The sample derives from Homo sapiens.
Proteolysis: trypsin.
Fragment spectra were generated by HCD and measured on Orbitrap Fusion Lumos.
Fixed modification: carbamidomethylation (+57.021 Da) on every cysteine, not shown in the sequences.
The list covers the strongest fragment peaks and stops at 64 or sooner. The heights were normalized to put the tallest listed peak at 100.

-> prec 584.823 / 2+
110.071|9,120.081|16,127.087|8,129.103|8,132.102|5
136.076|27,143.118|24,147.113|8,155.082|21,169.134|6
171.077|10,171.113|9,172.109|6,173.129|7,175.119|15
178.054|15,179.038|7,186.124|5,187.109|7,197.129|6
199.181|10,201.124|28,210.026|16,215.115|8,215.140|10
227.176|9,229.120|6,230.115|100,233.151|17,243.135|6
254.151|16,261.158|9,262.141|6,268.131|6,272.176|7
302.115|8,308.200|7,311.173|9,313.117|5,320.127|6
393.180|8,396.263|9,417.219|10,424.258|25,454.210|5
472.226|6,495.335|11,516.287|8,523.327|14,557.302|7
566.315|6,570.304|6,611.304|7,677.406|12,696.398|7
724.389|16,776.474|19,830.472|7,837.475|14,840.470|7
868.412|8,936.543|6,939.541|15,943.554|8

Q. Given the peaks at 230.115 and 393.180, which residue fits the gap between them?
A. It works out to 163.065, which fits tyrosine (Y) (residue mass 163.063).

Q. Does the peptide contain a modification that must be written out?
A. Negative.

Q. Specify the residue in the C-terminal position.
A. G, that is, glycine.

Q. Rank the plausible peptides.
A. VPGVGLPGVYPGG
Probability: 0.99

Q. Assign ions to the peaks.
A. 136.076 = imm. Y | 169.134 = a2 | 197.129 = b2 | 230.115 = y3 | 254.151 = b3 | 311.173 = int(PGVG) | 393.180 = y4 | 417.219 = int(PGVY) | 424.258 = int(PGVGL) | 495.335 = a6 | 523.327 = b6 | 677.406 = b8 | 776.474 = b9 | 939.541 = b10

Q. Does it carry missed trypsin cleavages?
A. None.

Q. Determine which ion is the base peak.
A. What appears at m/z 230.115 is y3, namely the last 3 residues (PGG), charge 1+.

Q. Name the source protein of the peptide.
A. Elastin (ELN, P15502), residues 141 to 153.